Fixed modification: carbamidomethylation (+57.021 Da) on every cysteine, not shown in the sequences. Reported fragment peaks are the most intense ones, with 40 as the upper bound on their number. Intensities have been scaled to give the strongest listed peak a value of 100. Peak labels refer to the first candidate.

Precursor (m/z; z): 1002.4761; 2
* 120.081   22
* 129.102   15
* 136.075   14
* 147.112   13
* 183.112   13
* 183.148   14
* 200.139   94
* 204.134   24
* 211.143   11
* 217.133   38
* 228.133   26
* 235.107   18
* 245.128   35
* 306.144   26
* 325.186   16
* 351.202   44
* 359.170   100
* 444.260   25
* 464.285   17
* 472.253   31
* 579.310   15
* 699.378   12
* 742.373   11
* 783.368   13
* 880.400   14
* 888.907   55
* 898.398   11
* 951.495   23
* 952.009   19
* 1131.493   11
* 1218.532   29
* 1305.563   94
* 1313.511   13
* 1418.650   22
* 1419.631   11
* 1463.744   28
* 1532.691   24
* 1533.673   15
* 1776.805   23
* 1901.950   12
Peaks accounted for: 147.112 -> y1, 204.134 -> y2, 351.202 -> y3, 464.285 -> y4, 579.310 -> y5, 742.373 -> y6, 1131.493 -> y9, 1218.532 -> y10, 1305.563 -> y11, 1418.650 -> y12, 1532.691 -> y13, 1776.805 -> y15, 888.907 -> y15++, 228.133 -> b2, 325.186 -> b3, 472.253 -> b4, 699.378 -> b6, 129.102 -> y1-H2O, 880.400 -> y15-NH3++, 200.139 -> a2, 444.260 -> a4, 183.148 -> internal-LP-CO, 211.143 -> internal-LP, 217.133 -> internal-PF-CO, 245.128 -> internal-PF, 359.170 -> internal-PFN, 120.081 -> imm(F), 136.075 -> imm(Y)
Putative peptide: NLPFNISSEEMYDIFGK [99%]
Modifications: none | Chemical formula: C91H134N20O29S | Theoretical neutral mass: 2002.9346 Da | Precursor error: +1.5 ppm | Intensity explained: 81% | Bonds covered: 13 of 16 | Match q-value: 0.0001 | Taxon: Marchantia polymorpha | Precursor neutral mass: 2002.938 Da

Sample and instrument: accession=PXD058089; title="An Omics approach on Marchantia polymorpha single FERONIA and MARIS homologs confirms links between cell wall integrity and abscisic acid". Taxonomy: Marchantia polymorpha. For digestion, trypsin was used. The peptide ions were fragmented by HCD; the mass spectrometer was Q Exactive Plus.